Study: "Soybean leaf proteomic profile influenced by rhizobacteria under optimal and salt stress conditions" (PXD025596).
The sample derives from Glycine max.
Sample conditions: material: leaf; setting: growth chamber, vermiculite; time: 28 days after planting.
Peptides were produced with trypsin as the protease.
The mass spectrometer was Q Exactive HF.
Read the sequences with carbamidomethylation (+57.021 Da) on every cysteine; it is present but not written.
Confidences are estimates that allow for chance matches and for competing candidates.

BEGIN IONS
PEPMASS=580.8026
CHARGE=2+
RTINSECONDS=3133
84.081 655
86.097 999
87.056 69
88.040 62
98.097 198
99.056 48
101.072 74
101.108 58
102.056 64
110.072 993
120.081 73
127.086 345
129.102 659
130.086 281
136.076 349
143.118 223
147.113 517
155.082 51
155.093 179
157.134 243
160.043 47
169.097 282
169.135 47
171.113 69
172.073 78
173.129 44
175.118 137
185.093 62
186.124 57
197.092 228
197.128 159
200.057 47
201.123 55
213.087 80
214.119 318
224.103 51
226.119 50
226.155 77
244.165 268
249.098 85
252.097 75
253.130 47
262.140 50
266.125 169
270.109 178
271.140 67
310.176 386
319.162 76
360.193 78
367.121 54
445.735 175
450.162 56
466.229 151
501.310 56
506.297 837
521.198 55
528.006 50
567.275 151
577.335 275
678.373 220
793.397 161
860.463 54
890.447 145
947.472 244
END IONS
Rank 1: VNGPDTAPVYK 0.99
Modifications: none; Elemental formula: C52H81N13O17; Monoisotopic mass: 1159.5873 Da; Precursor mass error: +2.8 ppm; Intensity explained: 47%; Observed mass: 1159.591 Da; Order not shown by the fragments: V1-N2, P4-D5, P8-V9
Fragment matches: y1 (147.113) | y2 (310.176) | y4 (506.297) | y5 (577.335) | y6 (678.373) | y8++ (445.735) | y9 (947.472) | b2 (214.119) | b3 (271.140) | y1-H2O (129.102) | y1-NH3 (130.086) | b2-NH3 (197.092) | b3-H2O (253.130) | a2 (186.124) | int GPD (270.109) | int PVY (360.193) | K-NH3 immonium (84.081) | N immonium (87.056) | D immonium (88.040) | K immonium (101.108) | Y immonium (136.076)